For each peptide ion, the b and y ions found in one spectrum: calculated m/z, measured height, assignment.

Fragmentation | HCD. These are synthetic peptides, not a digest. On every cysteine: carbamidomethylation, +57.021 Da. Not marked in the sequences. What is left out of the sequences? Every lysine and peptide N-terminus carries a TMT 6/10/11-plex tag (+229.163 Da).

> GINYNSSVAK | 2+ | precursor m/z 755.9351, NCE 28
287.192 / 0.360 b1
376.276 / 1.000 y1
400.276 / 0.800 b2
447.313 / 0.930 y2
514.319 / 0.490 b3
546.381 / 0.220 y3
633.413 / 0.340 y4
677.382 / 0.490 b4
720.445 / 0.450 y5
791.425 / 0.380 b5
834.488 / 0.520 y6
878.457 / 0.160 b6
965.489 / 0.210 b7
997.552 / 0.240 y7
1064.557 / 0.320 b8
1111.594 / 0.400 y8
1135.594 / 0.320 b9
1224.679 / 0.070 y9

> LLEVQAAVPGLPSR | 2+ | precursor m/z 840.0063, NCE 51
175.119 / 0.390 y1
262.151 / 0.030 y2
343.254 / 1.000 b1
359.204 / 0.220 y3
456.338 / 0.450 b2
472.288 / 0.040 y4
529.309 / 0.030 y5
585.381 / 0.860 b3
626.362 / 0.160 y6
684.449 / 0.270 b4
725.430 / 0.020 y7
796.468 / 0.030 y8
812.508 / 0.220 b5
867.505 / 0.020 y9
883.545 / 0.080 b6
954.582 / 0.030 b7
995.563 / 0.010 y10
1094.632 / 0.010 y11

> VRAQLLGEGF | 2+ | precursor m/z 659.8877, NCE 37
166.086 / 0.530 y1
223.108 / 0.570 y2
329.239 / 0.080 b1
352.150 / 0.020 y3
399.263 / 0.310 b5(2+)
409.172 / 0.030 y4
455.805 / 0.450 b6(2+)
484.316 / 0.490 b7(2+)
485.340 / 0.080 b2
522.256 / 0.030 y5
548.837 / 1.000 b8(2+)
556.377 / 0.140 b3
577.348 / 0.510 b9(2+)
684.435 / 0.240 b4
797.519 / 0.340 b5
910.604 / 0.290 b6
967.625 / 0.310 b7
990.537 / 0.090 y9
1096.668 / 0.270 b8
1153.689 / 0.130 b9

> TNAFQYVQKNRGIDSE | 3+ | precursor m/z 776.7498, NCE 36
148.060 / 0.100 y1
235.092 / 0.100 y2
331.218 / 0.450 b1
350.119 / 0.050 y3
445.261 / 0.350 b2
516.298 / 1.000 b3
574.317 / 0.050 y8(2+)
638.346 / 0.150 y9(2+)
663.366 / 0.800 b4
676.326 / 0.100 y6
687.881 / 0.150 y10(2+)
769.412 / 0.150 y11(2+)
769.940 / 0.300 b9(2+)
790.369 / 0.250 y7
791.425 / 0.900 b5
826.962 / 0.250 b10(2+)
833.442 / 0.100 y12(2+)
906.976 / 0.150 y13(2+)
942.494 / 0.100 y14(2+)
954.488 / 0.400 b6
999.516 / 0.250 y15(2+)
1053.557 / 0.200 b7
1147.627 / 0.100 y8
1275.685 / 0.100 y9

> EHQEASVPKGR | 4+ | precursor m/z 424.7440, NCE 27
175.119 / 0.120 y1
248.639 / 0.150 b2(2+)
312.669 / 0.590 b3(2+)
343.729 / 0.610 y4(2+)
359.213 / 0.180 b1
377.190 / 0.480 b4(2+)
393.263 / 0.160 y5(2+)
400.901 / 0.100 y9(3+)
412.709 / 0.130 b5(2+)
436.779 / 0.460 y6(2+)
446.588 / 0.040 y10(3+)
456.225 / 0.060 b6(2+)
472.298 / 0.990 y7(2+)
496.272 / 0.760 b2
536.819 / 1.000 y8(2+)
600.849 / 0.230 y9(2+)

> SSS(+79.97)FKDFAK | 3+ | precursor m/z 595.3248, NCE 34
317.202 / 0.250 b1
376.276 / 0.410 y1
404.234 / 0.150 b2
447.313 / 0.270 y2
533.837 / 0.180 y5(2+)
594.381 / 1.000 y3
595.797 / 0.590 b6(2+)
607.371 / 0.990 y6(2+)
669.331 / 0.070 b7(2+)
704.849 / 0.050 b8(2+)
709.408 / 0.250 y4

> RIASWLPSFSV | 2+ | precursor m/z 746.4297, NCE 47
118.086 / 0.250 y1
205.118 / 0.890 y2
386.271 / 0.690 b1
422.256 / 0.690 b5(2+)
478.798 / 0.380 b6(2+)
499.355 / 0.090 b2
527.324 / 0.110 b7(2+)
536.271 / 0.070 y5
570.393 / 0.190 b3
570.840 / 0.050 b8(2+)
657.424 / 0.880 b4
843.504 / 1.000 b5
956.588 / 0.320 b6
1140.673 / 0.040 b8

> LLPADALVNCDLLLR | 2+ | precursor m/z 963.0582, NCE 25
175.119 / 0.090 y1
288.203 / 0.010 y2
343.254 / 0.400 b1
401.287 / 0.020 y3
456.338 / 1.000 b2
514.371 / 0.230 y4
553.391 / 0.010 b3
624.428 / 0.030 b4
735.393 / 0.030 y13(2+)
739.455 / 0.380 b5
789.429 / 0.010 y6
791.935 / 0.050 y14(2+)
810.492 / 0.040 b6
903.472 / 0.050 y7
923.576 / 0.050 b7
1002.540 / 0.040 y8
1022.645 / 0.060 b8
1115.624 / 0.030 y9
1136.688 / 0.020 b9
1186.661 / 0.260 y10
1301.688 / 0.030 y11
1372.725 / 0.010 y12
1411.745 / 0.080 b11
1469.778 / 0.440 y13
1524.829 / 0.010 b12
1582.862 / 0.090 y14
1637.913 / 0.010 b13
1750.997 / 0.020 b14

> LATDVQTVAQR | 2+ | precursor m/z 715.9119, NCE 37
175.119 / 0.550 y1
303.178 / 0.050 y2
343.254 / 0.410 b1
374.215 / 0.090 y3
414.291 / 0.240 b2
473.283 / 0.070 y4
515.339 / 0.080 b3
574.331 / 0.080 y5
630.366 / 1.000 b4
702.389 / 0.140 y6
729.434 / 0.430 b5
801.458 / 0.990 y7
857.493 / 0.370 b6
916.485 / 0.160 y8
958.541 / 0.310 b7
1017.532 / 0.270 y9
1057.609 / 0.130 b8
1088.569 / 0.650 y10
1128.646 / 0.120 b9

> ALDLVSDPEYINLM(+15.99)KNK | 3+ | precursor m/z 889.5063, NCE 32
301.207 / 0.320 b1
376.276 / 0.130 y1
414.291 / 0.180 b2
424.292 / 0.050 y3(2+)
490.319 / 0.160 y2
529.318 / 1.000 b3
554.352 / 0.020 y5(2+)
611.373 / 0.020 y6(2+)
642.402 / 0.560 b4
741.471 / 0.380 b5
749.447 / 0.020 y8(2+)
828.503 / 0.130 b6
847.577 / 0.130 y3
862.495 / 0.120 y10(2+)
943.530 / 0.950 b7
994.612 / 0.030 y4
1069.600 / 0.010 y14(2+)
1107.696 / 0.010 y5
1169.625 / 0.210 b9
1221.739 / 0.030 y6
1332.688 / 0.060 b10
1445.773 / 0.020 b11
1559.815 / 0.010 b12

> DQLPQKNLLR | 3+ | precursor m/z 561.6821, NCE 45
175.119 / 0.630 y1
288.203 / 0.070 y2
345.197 / 0.530 b1
401.287 / 0.050 y3
436.798 / 0.010 y5(2+)
473.256 / 1.000 b2
500.827 / 0.010 y6(2+)
515.330 / 0.080 y4
549.353 / 0.160 y7(2+)
584.858 / 0.130 b6(2+)
586.340 / 0.560 b3
605.895 / 0.040 y8(2+)
641.880 / 0.220 b7(2+)
669.925 / 0.050 y9(2+)
683.393 / 0.040 b4
698.422 / 0.070 b8(2+)
811.451 / 0.110 b5
872.588 / 0.020 y5
1000.646 / 0.030 y6
1097.699 / 0.240 y7

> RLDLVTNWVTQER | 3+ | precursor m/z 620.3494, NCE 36
175.119 / 0.210 y1
193.639 / 0.030 b1(2+)
250.181 / 0.010 b2(2+)
304.162 / 0.030 y2
307.695 / 1.000 b3(2+)
364.237 / 0.170 b4(2+)
386.271 / 0.010 b1
413.771 / 0.140 b5(2+)
432.220 / 0.050 y3
464.295 / 0.100 b6(2+)
521.316 / 0.320 b7(2+)
533.268 / 0.430 y4
614.356 / 0.290 b8(2+)
632.336 / 0.390 y5
663.890 / 0.060 b9(2+)
714.414 / 0.030 b10(2+)
727.466 / 0.080 b4
778.443 / 0.020 b11(2+)
818.416 / 0.240 y6
826.535 / 0.070 b5
842.965 / 0.040 b12(2+)
927.582 / 0.030 b6
932.458 / 0.190 y7
1033.506 / 0.210 y8
1041.625 / 0.190 b7
1132.575 / 0.040 y9
1227.705 / 0.040 b8
1245.659 / 0.160 y10

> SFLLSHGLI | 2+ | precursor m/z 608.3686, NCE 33
132.102 / 0.020 y1
245.186 / 0.010 y2
317.202 / 0.010 b1
439.266 / 0.060 y4
457.768 / 0.220 b6(2+)
464.271 / 0.020 b2
486.279 / 1.000 b7(2+)
526.298 / 0.020 y5
542.821 / 0.290 b8(2+)
577.355 / 0.070 b3
690.439 / 0.150 b4
777.471 / 0.270 b5
914.530 / 0.020 b6

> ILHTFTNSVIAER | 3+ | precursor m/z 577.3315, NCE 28
175.119 / 0.210 y1
297.202 / 0.640 b3(2+)
304.162 / 0.050 y2
343.254 / 0.100 b1
347.726 / 1.000 b4(2+)
375.199 / 0.210 y3
421.260 / 0.220 b5(2+)
445.241 / 0.020 y8(2+)
456.338 / 0.420 b2
471.784 / 0.170 b6(2+)
488.283 / 0.470 y4
528.806 / 0.150 b7(2+)
569.299 / 0.020 y10(2+)
572.322 / 0.890 b8(2+)
587.351 / 0.250 y5
593.397 / 0.370 b3
621.856 / 0.020 b9(2+)
674.383 / 0.280 y6
678.398 / 0.020 b10(2+)
694.445 / 0.070 b4
778.438 / 0.010 b12(2+)
788.426 / 0.320 y7
841.513 / 0.020 b5
889.474 / 0.420 y8
1036.542 / 0.160 y9
1137.590 / 0.050 y10